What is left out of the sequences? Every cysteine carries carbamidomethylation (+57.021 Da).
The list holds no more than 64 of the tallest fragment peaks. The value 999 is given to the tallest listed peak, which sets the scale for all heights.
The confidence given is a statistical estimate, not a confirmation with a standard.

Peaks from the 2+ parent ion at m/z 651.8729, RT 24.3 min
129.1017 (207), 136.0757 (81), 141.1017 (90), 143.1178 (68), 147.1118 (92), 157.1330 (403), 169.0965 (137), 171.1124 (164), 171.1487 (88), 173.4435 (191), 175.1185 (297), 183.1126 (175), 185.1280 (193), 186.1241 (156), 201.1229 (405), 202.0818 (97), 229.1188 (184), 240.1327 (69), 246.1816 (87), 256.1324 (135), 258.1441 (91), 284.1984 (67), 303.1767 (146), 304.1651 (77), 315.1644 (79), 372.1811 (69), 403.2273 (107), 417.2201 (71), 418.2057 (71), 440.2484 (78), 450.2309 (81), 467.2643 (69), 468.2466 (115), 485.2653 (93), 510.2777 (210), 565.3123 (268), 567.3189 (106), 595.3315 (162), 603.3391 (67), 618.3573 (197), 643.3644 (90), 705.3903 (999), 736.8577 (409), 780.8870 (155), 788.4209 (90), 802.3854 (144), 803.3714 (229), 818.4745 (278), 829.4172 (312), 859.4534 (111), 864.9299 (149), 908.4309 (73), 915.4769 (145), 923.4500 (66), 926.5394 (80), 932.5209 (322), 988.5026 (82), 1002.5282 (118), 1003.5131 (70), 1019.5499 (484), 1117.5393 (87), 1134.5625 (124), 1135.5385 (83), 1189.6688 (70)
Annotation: 143.1178 [a2] | 171.1124 [b2] | 175.1185 [y1] | 183.1126 [int(LS-H2O)] | 201.1229 [int(LS)] | 202.0818 [int(SN)] | 229.1188 [int(VE)] | 240.1327 [int(GLS-H2O)] | 258.1441 [int(GLS)] | 284.1984 [b3] | 304.1651 [y2] | 315.1644 [int(LSN)] | 403.2273 [y3] | 467.2643 [b5-H2O] | 468.2466 [b5-NH3] | 485.2653 [b5] | 510.2777 [y9^2+] | 595.3315 [y11^2+] | 618.3573 [y5] | 643.3644 [precursor-NH3^2+] | 705.3903 [y6] | 818.4745 [y7] | 915.4769 [y8-NH3] | 932.5209 [y8] | 1002.5282 [y9-NH3] | 1019.5499 [y9] | 1189.6688 [y11]
Interpretation: LGLSNISSKVER 0.99
Mods: none
Theoretical neutral mass: 1301.7303 Da
Bonds covered: 10 of 11
Protein match: Autotransporter beta-domain protein (HMPREF0397_2106, D5RFX1)
Neutral mass: 1301.731 Da
Residues whose order the peaks leave open: S8-K9

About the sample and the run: The biological source of the sample is Fusobacterium nucleatum subsp. nucleatum ATCC 23726. Recorded for this sample: strain: ATCC 23726. The digestion used trypsin. Spectra from Orbitrap Fusion, fragmentation method HCD.